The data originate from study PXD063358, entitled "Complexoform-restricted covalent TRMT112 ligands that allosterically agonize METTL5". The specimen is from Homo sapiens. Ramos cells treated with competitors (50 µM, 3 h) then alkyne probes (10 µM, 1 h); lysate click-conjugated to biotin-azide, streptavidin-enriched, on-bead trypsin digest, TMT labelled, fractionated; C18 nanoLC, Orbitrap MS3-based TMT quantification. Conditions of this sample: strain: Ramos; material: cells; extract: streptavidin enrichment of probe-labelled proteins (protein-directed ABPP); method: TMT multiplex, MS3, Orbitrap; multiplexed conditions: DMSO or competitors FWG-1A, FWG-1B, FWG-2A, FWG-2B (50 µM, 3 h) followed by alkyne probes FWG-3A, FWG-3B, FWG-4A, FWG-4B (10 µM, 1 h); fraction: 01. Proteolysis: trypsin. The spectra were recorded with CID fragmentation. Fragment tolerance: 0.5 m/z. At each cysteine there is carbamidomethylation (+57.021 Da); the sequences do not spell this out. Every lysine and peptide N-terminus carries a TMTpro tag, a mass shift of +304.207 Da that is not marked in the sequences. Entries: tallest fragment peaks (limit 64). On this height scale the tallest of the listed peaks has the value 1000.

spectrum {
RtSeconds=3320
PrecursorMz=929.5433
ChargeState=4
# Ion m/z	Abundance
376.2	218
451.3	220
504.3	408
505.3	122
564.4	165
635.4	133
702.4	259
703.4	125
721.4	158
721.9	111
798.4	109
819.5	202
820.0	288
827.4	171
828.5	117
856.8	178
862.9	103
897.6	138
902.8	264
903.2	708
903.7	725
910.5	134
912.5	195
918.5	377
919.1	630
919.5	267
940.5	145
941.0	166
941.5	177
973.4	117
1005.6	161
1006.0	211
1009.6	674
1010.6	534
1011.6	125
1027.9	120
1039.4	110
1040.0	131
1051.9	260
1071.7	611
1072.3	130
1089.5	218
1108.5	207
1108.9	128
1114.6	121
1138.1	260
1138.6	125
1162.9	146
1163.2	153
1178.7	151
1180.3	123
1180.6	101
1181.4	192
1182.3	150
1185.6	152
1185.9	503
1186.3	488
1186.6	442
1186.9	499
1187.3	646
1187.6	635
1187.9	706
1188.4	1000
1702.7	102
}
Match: AQPTPSSSATQSKPTPVKPNYALK - confident, 99%
PTMs: only the fixed ones | Elemental formula: C142[13C]28H280N34[15N]8O48 | Error: -0.6 ppm | Bond coverage: 13 of 23 | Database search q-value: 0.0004 | Source protein: WD repeat-containing protein 5 (WDR5, P61964) | Protein's organism: Homo sapiens | Order taken from the database: P3-T4, P5-Q11, S12-K13, P14-T15, P16-V17
Ions assigned:
451.3,y1+
564.4,y2+
635.4,y3+
798.4,y4+
912.5,y5+
1009.6,y6+
721.4,y7++
819.5,y9++
919.1,y11++
1178.7,y13++
1005.6,y20+++
376.2,b1+
504.3,b2+
702.4,b4+
941.0,b13++
1040.0,b15++
1138.1,b17++
903.2,b18+++
973.4,b7+ or b20+++
505.3,b2+ 13C
703.4,b4+ 13C
1010.6,y6+ 13C